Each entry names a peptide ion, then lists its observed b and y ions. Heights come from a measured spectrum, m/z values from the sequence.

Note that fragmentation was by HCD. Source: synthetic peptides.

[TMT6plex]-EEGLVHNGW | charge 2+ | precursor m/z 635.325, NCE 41
205.097 : 0.04 y1
262.119 : 0.04 y2
359.213 : 0.08 b1
447.748 : 0.03 b6(2+)
488.255 : 0.13 b2
504.769 : 0.02 b7(2+)
513.220 : 0.03 y4
545.277 : 0.56 b3
658.361 : 1.00 b4
757.429 : 0.51 b5

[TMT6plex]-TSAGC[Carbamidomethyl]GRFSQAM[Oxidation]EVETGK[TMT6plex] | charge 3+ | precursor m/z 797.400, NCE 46
331.218 : 0.63 b1
376.276 : 0.58 y1
418.250 : 0.51 b2
433.297 : 1.00 y2
460.234 : 0.19 b7(2+)
489.287 : 0.46 b3
519.771 : 0.18 y7(2+)
534.345 : 0.88 y3
546.308 : 0.52 b4
577.285 : 0.12 b9(2+)
641.314 : 0.22 b10(2+)
662.834 : 0.19 y10(2+)
663.387 : 0.50 y4
706.339 : 0.49 b5
762.456 : 0.28 y5
763.361 : 0.16 b6
891.498 : 0.19 y6
1324.662 : 0.13 y10

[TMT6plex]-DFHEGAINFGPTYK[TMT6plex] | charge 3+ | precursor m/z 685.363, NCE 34
315.166 : 0.07 b3(2+)
345.197 : 0.06 b1
369.223 : 0.21 y4(2+)
376.276 : 0.23 y1
379.687 : 0.15 b4(2+)
397.734 : 0.03 y5(2+)
408.198 : 0.69 b5(2+)
443.716 : 1.00 b6(2+)
471.268 : 0.02 y6(2+)
492.266 : 0.06 b2
500.258 : 0.22 b7(2+)
539.339 : 0.27 y2
557.280 : 0.60 b8(2+)
629.324 : 0.12 b3
630.814 : 0.18 b9(2+)
640.387 : 0.15 y3
659.325 : 0.13 b10(2+)
737.440 : 0.44 y4
758.367 : 0.07 b4
794.461 : 0.50 y5
815.389 : 0.05 b5
886.426 : 0.14 b6
941.529 : 0.14 y6
999.510 : 0.06 b7
1055.572 : 0.12 y7
1113.553 : 0.06 b8
1168.656 : 0.01 y8
1260.621 : 0.02 b9
1317.642 : 0.04 b10

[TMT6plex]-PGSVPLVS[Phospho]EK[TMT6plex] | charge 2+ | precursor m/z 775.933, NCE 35
376.276 : 0.78 y1
384.244 : 0.13 b2
471.276 : 0.69 b3
505.318 : 0.16 y2
570.345 : 1.00 b4
780.482 : 0.17 b6
879.550 : 0.05 b7

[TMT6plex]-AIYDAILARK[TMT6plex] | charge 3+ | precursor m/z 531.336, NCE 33
301.207 : 0.09 b1
302.211 : 0.03 y3(2+)
358.753 : 0.03 y4(2+)
376.276 : 0.14 y1
414.291 : 0.07 b2
415.295 : 0.02 y5(2+)
450.813 : 1.00 y6(2+)
508.327 : 0.03 y7(2+)
577.355 : 0.02 b3
589.858 : 0.05 y8(2+)
603.414 : 0.01 y3
608.866 : 0.03 b9(2+)
646.400 : 0.07 y9(2+)
692.382 : 0.37 b4
716.498 : 0.01 y4
763.419 : 0.14 b5
876.503 : 0.07 b6

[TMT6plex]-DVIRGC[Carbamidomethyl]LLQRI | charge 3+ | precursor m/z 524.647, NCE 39
132.102 : 0.08 y1
288.203 : 0.08 y2
345.197 : 0.77 b1
357.229 : 0.31 b4(2+)
385.740 : 0.08 b5(2+)
416.262 : 0.69 y3
444.266 : 1.00 b2
465.755 : 0.62 b6(2+)
508.295 : 0.85 y8(2+)
522.297 : 0.77 b7(2+)
529.346 : 0.69 y4
557.350 : 0.54 b3
564.837 : 0.46 y9(2+)
578.839 : 0.85 b8(2+)
614.371 : 0.62 y10(2+)
642.430 : 0.15 y5
642.868 : 0.69 b9(2+)
802.460 : 0.08 y6
859.482 : 0.38 y7

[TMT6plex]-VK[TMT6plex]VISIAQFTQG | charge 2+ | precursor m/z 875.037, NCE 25
204.098 : 0.14 y2
305.146 : 0.19 y3
329.239 : 0.03 b1
452.214 : 0.10 y4
549.886 : 0.12 b6(2+)
580.273 : 0.08 y5
585.405 : 0.13 b7(2+)
649.434 : 0.63 b8(2+)
651.310 : 0.07 y6
686.497 : 0.02 b2
722.968 : 0.81 b9(2+)
773.492 : 1.00 b10(2+)
785.565 : 0.04 b3
837.521 : 0.72 b11(2+)
851.426 : 0.04 y8
898.649 : 0.13 b4
985.681 : 0.05 b5
1098.765 : 0.10 b6
1169.802 : 0.12 b7
1297.861 : 0.14 b8
1420.836 : 0.02 y11
1444.929 : 0.10 b9
1545.977 : 0.05 b10

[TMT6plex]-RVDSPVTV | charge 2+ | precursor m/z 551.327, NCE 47
118.086 : 0.24 y1
219.134 : 0.56 y2
344.203 : 0.76 b4(2+)
386.271 : 0.28 b1
392.729 : 1.00 b5(2+)
442.264 : 0.16 b6(2+)
485.340 : 0.12 b2
502.287 : 0.04 y5
600.367 : 0.76 b3
687.399 : 0.12 b4
784.451 : 0.12 b5
883.520 : 0.08 b6

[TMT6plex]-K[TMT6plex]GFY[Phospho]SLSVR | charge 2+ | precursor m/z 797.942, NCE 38
175.119 : 1.00 y1
274.187 : 0.21 y2
361.219 : 0.22 y3
474.303 : 0.07 y4
517.777 : 0.06 b4(2+)
561.293 : 0.10 b5(2+)
587.428 : 0.39 b1
617.836 : 0.12 b6(2+)
644.450 : 0.07 b2
661.352 : 0.12 b7(2+)
710.886 : 0.11 b8(2+)
791.518 : 0.05 b3
804.365 : 0.03 y6
951.434 : 0.03 y7
1008.455 : 0.30 y8
1034.548 : 0.03 b4
1121.580 : 0.02 b5
1234.664 : 0.04 b6
1420.764 : 0.15 b8

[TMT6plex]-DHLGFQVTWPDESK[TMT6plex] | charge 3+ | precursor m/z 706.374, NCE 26
326.684 : 0.02 b4(2+)
376.276 : 0.04 y1
400.219 : 0.03 b5(2+)
402.719 : 0.36 y5(2+)
463.308 : 0.09 y2
464.248 : 0.36 b6(2+)
482.256 : 0.03 b2
495.758 : 0.13 y6(2+)
513.782 : 0.26 b7(2+)
546.282 : 0.01 y7(2+)
564.306 : 0.28 b8(2+)
592.350 : 0.11 y3
595.340 : 0.04 b3
652.362 : 0.02 b4
657.346 : 0.07 b9(2+)
799.430 : 0.06 b5
804.430 : 1.00 y5
927.489 : 0.05 b6
990.509 : 0.12 y6
1026.557 : 0.06 b7
1091.557 : 0.09 y7
1127.605 : 0.06 b8
1190.625 : 0.02 y8
1313.684 : 0.04 b9